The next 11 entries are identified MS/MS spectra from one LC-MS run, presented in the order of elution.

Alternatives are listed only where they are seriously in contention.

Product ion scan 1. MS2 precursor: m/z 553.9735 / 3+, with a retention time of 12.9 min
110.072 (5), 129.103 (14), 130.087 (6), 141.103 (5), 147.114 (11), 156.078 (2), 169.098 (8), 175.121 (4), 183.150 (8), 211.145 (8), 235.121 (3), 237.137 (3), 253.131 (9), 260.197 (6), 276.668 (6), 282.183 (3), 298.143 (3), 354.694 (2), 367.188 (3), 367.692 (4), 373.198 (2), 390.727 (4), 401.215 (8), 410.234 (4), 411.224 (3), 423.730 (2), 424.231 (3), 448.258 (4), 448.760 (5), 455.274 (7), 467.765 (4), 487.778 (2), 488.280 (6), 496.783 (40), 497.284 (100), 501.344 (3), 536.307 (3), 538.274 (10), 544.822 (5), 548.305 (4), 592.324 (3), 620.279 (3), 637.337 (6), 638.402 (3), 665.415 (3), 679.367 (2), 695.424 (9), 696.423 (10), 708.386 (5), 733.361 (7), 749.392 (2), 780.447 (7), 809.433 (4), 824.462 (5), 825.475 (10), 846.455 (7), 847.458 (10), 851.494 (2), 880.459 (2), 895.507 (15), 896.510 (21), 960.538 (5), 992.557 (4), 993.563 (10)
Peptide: LRGGAPLDATAVHPER 0.99
Mass error: +8.1 ppm | Observed mass: 1658.899 Da
Labelled peaks: y1 175.121, y3 401.215, y4 538.274, y5 637.337, y6 708.386, y6(2+) 354.694, y7 809.433, y8 880.459, b5 455.274, b6(2+) 276.668, b7 665.415, b8 780.447, b8(2+) 390.727, b10-18(2+) 467.765, imm(H) 110.072
Probable co-eluting peptide: LPAEGHGALLK [z=2] - y1 147.114, b2 211.145, y2 260.197, b3 282.183, b4 411.224, y5 501.344, y6 638.402, y7 695.424, b8 733.361, y8 824.462, b9 846.455, y9 895.507, y10 992.557

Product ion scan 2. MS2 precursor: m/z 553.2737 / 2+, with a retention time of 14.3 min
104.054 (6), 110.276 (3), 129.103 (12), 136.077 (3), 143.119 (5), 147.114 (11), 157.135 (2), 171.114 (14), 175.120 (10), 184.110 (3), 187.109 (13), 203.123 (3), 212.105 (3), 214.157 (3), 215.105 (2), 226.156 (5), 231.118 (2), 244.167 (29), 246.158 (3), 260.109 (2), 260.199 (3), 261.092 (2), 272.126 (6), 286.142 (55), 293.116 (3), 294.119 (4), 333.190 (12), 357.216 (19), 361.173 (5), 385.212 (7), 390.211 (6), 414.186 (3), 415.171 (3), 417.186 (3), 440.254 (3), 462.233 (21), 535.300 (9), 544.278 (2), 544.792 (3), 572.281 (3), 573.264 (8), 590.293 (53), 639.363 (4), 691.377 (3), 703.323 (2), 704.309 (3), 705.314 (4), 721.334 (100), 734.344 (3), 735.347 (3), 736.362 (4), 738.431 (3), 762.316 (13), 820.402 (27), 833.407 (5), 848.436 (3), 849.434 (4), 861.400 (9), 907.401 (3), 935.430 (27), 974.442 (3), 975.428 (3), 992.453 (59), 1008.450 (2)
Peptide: LGDVMQESAR 0.99
Mass error: +8.6 ppm | Observed mass: 1104.533 Da
Labelled peaks: y1 175.120, y2 246.158, y3 333.190, y4 462.233, y5 590.293, y6 721.334, y6(2+) 361.173, y7 820.402, y8 935.430, y9 992.453, b2 171.114, b3 286.142, b4 385.212, y5-18 572.281, y5-17 573.264, y6-18 703.323, y6-17 704.309, y9-18 974.442, y9-17 975.428, a2 143.119, a4 357.216, int DV-28 187.109, int VM-28 203.123, int DV 215.105, int VM 231.118, int MQ 260.109, int GDV 272.126, imm(M) 104.054

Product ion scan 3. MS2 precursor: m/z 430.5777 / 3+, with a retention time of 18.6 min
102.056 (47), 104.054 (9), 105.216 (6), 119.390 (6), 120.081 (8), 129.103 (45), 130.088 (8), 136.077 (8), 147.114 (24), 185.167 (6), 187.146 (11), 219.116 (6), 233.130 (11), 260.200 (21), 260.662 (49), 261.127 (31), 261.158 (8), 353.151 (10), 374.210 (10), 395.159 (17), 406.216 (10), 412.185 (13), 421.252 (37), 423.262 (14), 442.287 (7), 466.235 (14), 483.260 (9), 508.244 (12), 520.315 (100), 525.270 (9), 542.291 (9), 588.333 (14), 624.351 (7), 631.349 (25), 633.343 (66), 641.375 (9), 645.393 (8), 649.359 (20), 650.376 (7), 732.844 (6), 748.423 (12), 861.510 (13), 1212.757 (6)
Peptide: NGEKLVEPYIK 0.99
Mass error: +6.6 ppm | Observed mass: 1288.711 Da
Labelled peaks: y1 147.114, y2 260.200, y3 423.262, y4 520.315, y4(2+) 260.662, y5 649.359, y6 748.423, y7 861.510, y10(2+) 588.333, b5 542.291, y1-18 129.103, y1-17 130.088, y5-18 631.349, b4-17 412.185, b5-17 525.270, int PYI 374.210, imm(E) 102.056, imm(Y) 136.077

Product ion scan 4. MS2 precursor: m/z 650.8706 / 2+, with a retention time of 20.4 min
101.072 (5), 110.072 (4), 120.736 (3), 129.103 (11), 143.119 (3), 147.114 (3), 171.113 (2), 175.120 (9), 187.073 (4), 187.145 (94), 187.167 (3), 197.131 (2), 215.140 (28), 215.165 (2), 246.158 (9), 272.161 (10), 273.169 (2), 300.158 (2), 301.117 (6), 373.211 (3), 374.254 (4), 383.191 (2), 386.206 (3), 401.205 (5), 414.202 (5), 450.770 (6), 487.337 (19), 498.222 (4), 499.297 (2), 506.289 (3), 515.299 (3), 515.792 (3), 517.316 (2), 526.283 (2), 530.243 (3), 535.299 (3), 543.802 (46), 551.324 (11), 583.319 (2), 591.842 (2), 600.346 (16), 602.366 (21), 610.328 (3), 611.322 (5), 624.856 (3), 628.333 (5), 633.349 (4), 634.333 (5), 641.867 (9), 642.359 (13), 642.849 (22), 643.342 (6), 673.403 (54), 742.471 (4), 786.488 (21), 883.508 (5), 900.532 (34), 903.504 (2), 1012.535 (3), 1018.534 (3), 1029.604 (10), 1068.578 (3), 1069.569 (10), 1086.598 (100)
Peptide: TLGENLADLKAR 0.99
Mass error: +9.2 ppm | Observed mass: 1299.727 Da
Labelled peaks: y1 175.120, y2 246.158, y3 374.254, y4 487.337, y5 602.366, y6 673.403, y7 786.488, y8 900.532, y8(2+) 450.770, y10 1086.598, y10(2+) 543.802, y11(2+) 600.346, b2 215.140, b3 272.161, b4 401.205, b6 628.333, y8-17 883.508, y9-18(2+) 506.289, y10-18 1068.578, y10-17 1069.569, b2-18 197.131, b4-18 383.191, b5-17 498.222, b6-18 610.328, a2 187.145, a4 373.211, prec-18(2+) 641.867, prec-17(2+) 642.359, int LG-28 143.119, int LG 171.113, int GE 187.073, int LGE 300.158, int GEN 301.117, int LGEN 414.202

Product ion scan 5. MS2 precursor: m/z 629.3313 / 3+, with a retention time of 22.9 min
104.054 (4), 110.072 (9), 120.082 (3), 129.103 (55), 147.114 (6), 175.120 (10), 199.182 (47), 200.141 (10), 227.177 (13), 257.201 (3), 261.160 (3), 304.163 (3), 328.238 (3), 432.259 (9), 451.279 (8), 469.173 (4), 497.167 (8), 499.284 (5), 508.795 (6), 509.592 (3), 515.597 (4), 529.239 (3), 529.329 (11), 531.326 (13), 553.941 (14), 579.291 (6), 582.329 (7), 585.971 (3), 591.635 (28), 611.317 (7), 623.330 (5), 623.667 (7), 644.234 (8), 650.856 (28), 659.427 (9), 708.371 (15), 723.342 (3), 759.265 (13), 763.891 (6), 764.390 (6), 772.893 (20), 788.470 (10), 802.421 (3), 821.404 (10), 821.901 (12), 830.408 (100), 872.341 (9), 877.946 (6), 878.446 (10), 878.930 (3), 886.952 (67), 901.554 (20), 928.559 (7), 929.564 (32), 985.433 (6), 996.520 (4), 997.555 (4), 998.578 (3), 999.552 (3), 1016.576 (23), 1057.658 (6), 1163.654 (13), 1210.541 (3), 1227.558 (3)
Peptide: ILDEDHFDLEKVKER 0.99
Mass error: +7.4 ppm | Observed mass: 1884.972 Da
Labelled peaks: y1 175.120, y2 304.163, y3 432.259, y4 531.326, y5 659.427, y6 788.470, y7 901.554, y7(2+) 451.279, y8 1016.576, y8(2+) 508.795, y9 1163.654, y9(2+) 582.329, y10(2+) 650.856, y11(2+) 708.371, y12(2+) 772.893, y12(3+) 515.597, y13(2+) 830.408, y13(3+) 553.941, y14(2+) 886.952, y14(3+) 591.635, b2 227.177, b6 723.342, b8 985.433, b10 1227.558, y8-18 998.578, y8-17 999.552, y12-18(2+) 763.891, y12-17(2+) 764.390, y13-18(2+) 821.404, y13-17(2+) 821.901, y14-18(2+) 877.946, y14-17(2+) 878.446, a2 199.182, prec-18(3+) 623.330, int DEDH 497.167, imm(H) 110.072, imm(F) 120.082, prec-18(3+) isotope 623.667

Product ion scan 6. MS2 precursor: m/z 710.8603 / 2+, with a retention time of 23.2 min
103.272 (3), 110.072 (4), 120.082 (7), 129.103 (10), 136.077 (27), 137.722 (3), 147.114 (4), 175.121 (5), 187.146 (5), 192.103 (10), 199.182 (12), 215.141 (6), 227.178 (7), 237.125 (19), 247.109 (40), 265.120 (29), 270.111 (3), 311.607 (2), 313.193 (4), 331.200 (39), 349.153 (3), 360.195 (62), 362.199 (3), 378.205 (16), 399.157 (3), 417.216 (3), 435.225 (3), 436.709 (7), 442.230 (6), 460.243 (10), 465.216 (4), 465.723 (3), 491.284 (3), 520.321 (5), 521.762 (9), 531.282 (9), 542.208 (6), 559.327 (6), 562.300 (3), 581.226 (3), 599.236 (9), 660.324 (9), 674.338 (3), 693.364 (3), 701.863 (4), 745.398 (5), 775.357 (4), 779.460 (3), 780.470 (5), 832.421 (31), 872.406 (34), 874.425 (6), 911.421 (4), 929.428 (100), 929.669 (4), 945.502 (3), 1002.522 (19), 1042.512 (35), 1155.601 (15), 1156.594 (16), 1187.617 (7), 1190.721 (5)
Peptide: YTLLGPDEAEPSK at M+1 0.90
Observed mass: 1419.706 Da (M+1 peak)
Labelled peaks: y1 147.114, y3 331.200, y4 460.243, y5 531.282, y6 660.324, y7 775.357, y8 872.406, y8(2+) 436.709, y9 929.428, y9(2+) 465.216, y10 1042.512, y10(2+) 521.762, y11 1155.601, b2 265.120, b3 378.205, y1-18 129.103, y3-18 313.193, y4-18 442.230, y9-18 911.421, b2-18 247.109, b3-18 360.195, a2 237.125, int TL-28 187.146, int LL-28 199.182, int TL 215.141, int LL 227.178, int GPD 270.111, int GPDE 399.157, imm(Y) 136.077

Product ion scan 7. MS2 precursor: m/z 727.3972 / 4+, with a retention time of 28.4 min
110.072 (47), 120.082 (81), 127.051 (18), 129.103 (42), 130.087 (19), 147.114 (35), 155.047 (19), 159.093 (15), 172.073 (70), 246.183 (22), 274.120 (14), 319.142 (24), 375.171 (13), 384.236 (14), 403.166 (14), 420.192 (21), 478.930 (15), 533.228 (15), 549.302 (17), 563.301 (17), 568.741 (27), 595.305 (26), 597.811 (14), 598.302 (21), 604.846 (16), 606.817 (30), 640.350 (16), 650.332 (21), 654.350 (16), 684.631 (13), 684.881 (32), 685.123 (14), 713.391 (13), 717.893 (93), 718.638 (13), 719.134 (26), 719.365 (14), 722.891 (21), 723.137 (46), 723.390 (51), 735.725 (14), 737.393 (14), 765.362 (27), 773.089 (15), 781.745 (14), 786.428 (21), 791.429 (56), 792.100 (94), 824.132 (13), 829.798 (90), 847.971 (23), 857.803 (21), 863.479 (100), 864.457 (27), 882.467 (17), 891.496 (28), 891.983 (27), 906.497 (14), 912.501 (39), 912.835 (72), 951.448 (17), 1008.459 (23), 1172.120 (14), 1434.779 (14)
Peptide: GNFTLGIREHSIFPEINVDRVEHVK 0.90
Mass error: +13.7 ppm | Observed mass: 2905.560 Da
Labelled peaks: y1 147.114, y2 246.183, y6(2+) 384.236, y10(2+) 604.846, y12 1434.779, y12(2+) 717.893, y12(3+) 478.930, y13(2+) 791.429, y14(2+) 847.971, y15(2+) 891.496, y16(3+) 640.350, y19(3+) 773.089, y20(3+) 792.100, y21(3+) 829.798, y22(3+) 863.479, y23(3+) 912.501, y23(4+) 684.631, b2 172.073, b3 319.142, b4 420.192, b10(2+) 563.301, b11(2+) 606.817, b16(2+) 906.497, y1-18 129.103, y1-17 130.087, b2-17 155.047, b4-17 403.166, b11-18(2+) 597.811, b11-17(2+) 598.302, b12-18(2+) 654.350, prec-18(4+) 722.891, prec-17(4+) 723.137, imm(H) 110.072, imm(F) 120.082, y23(4+) isotope 684.881, prec-17(4+) isotope 723.390, y23(3+) isotope 912.835

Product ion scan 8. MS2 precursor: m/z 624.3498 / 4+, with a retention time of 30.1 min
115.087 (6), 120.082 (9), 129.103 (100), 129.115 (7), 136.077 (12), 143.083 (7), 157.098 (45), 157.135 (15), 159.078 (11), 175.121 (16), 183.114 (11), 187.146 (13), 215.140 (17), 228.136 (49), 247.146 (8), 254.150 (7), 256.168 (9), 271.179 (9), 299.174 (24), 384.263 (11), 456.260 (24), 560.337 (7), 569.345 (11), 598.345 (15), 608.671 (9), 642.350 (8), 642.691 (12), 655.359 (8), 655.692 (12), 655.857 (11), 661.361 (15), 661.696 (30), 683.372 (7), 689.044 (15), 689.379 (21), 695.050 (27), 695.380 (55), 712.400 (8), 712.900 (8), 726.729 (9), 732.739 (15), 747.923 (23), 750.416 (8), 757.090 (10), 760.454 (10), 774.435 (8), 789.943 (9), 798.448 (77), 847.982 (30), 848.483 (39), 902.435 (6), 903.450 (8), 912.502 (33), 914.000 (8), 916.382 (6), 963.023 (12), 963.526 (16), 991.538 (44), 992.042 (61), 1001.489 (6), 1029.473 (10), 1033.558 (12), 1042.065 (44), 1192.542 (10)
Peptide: GVAALTGTEVTAIDRAAHTVAWKR 0.99
Mass error: +10.0 ppm | Observed mass: 2493.370 Da
Labelled peaks: y1 175.121, y4 560.337, y6 760.454, y10(2+) 598.345, y11(2+) 655.857, y12(2+) 712.400, y13(2+) 747.923, y14(2+) 798.448, y15(2+) 847.982, y16(2+) 912.502, y16(3+) 608.671, y17(2+) 963.023, y17(3+) 642.350, y18(2+) 991.538, y18(3+) 661.361, y19(2+) 1042.065, y19(3+) 695.050, y20(3+) 732.739, b2 157.098, b3 228.136, b4 299.174, y14-17(2+) 789.943, y19-17(2+) 1033.558, a2 129.103, a4 271.179, int AA-28 115.087, int AA 143.083, int TG 159.078, int LT-28 187.146, int LT 215.140, int AAL 256.168, imm(R) 129.115, y17(3+) isotope 642.691, y18(3+) isotope 661.696, y19(3+) isotope 695.380, y12(2+) isotope 712.900, y15(2+) isotope 848.483, y17(2+) isotope 963.526, y18(2+) isotope 992.042
Probable co-eluting peptide: DSLGHDGAYIYILPPSR [z=3] - y4 456.260, y5 569.345, b9 916.382, b10 1029.473, b11 1192.542

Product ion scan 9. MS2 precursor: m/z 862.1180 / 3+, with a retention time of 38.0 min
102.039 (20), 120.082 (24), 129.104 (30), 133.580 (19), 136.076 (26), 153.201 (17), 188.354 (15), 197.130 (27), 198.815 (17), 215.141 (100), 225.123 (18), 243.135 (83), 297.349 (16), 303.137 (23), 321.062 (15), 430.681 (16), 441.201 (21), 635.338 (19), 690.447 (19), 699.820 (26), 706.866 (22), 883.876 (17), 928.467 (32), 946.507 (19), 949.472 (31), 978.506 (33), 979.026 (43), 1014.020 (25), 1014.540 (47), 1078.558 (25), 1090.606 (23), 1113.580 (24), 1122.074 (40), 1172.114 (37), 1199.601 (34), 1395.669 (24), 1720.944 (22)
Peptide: EIVSEATTDLINVHINEIM(+15.99)GELK 0.90
Mass error: +8.5 ppm | Observed mass: 2583.332 Da
Labelled peaks: y8 949.472, y10 1199.601, y12(2+) 706.866, y17(2+) 978.506, y18(2+) 1014.020, y19(2+) 1078.558, y20(2+) 1122.074, b2 243.135, y1-18 129.104, y12-17 1395.669, y17-64(2+) 946.507, b2-18 225.123, a2 215.141

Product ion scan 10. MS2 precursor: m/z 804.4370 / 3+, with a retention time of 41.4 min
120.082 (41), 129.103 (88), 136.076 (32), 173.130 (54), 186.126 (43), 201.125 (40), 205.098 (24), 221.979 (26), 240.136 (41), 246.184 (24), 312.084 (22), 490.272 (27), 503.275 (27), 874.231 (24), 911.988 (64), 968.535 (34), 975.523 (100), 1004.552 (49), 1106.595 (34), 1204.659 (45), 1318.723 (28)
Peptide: VTGFALGAVDYITKPFDIQEVK 0.90
Mass error: +4.5 ppm | Observed mass: 2410.289 Da
Labelled peaks: y2 246.184, y4 503.275, y8 975.523, y10 1204.659, y16(2+) 911.988, y17(2+) 968.535, b2 201.125, y1-18 129.103, b3-18 240.136, a2 173.130, int GF 205.098, imm(F) 120.082, imm(Y) 136.076

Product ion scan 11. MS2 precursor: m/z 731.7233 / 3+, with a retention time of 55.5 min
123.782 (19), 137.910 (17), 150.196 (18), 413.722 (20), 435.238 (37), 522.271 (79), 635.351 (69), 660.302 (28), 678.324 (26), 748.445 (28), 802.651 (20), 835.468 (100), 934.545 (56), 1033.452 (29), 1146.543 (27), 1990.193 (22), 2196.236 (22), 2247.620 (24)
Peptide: EAGSYGLPEELLVSLLSYPR 0.90
Mass error: +5.3 ppm | Observed mass: 2192.148 Da
Labelled peaks: y3 435.238, y4 522.271, y5 635.351, y6 748.445, y7 835.468, y8 934.545, b7 678.324, b10 1033.452, b11 1146.543, b7-18 660.302

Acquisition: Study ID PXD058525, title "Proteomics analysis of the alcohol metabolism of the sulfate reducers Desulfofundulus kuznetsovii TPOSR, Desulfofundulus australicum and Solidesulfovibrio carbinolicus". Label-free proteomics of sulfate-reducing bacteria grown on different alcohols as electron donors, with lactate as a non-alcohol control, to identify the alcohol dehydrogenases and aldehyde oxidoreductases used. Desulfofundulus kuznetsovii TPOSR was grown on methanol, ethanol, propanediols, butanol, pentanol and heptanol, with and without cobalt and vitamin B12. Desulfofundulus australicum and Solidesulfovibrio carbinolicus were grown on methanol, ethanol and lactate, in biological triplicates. Sample conditions: material: cells; genotype: wild type; treatment: electron donor: ethanol; dose: 20 mM; medium: sulfate basal medium with cobalt and vitamin B12; time: mid-exponential phase. Proteolysis: trypsin. MS2 spectra: HCD, acquired on Orbitrap Exploris 480.